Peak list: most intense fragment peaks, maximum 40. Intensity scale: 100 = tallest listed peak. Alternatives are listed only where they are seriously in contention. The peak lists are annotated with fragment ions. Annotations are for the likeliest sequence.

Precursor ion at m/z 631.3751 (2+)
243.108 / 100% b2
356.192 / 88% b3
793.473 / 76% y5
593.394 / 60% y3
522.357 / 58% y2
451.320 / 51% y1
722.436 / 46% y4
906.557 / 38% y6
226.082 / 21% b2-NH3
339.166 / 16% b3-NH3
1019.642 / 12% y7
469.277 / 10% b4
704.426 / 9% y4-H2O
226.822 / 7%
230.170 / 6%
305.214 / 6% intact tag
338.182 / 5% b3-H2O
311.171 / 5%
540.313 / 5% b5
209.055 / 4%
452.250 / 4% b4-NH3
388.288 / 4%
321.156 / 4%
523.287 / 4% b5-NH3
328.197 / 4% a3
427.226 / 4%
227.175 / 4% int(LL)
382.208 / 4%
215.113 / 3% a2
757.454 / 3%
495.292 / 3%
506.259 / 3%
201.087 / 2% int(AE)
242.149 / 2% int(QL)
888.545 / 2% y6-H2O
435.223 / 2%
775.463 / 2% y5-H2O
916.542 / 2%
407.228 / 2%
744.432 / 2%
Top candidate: NQLLAEAAK[+304.2071] 0.99
Elemental formula: C49[13C]7H97N13[15N]2O17 | Theoretical neutral mass: 1260.7362 Da | Mass error: -0.5 ppm | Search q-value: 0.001 | Order not fixed by the main ion series: N1-Q2

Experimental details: Proteins were proteolysed with trypsin. Analysis was carried out on Orbitrap Fusion Lumos.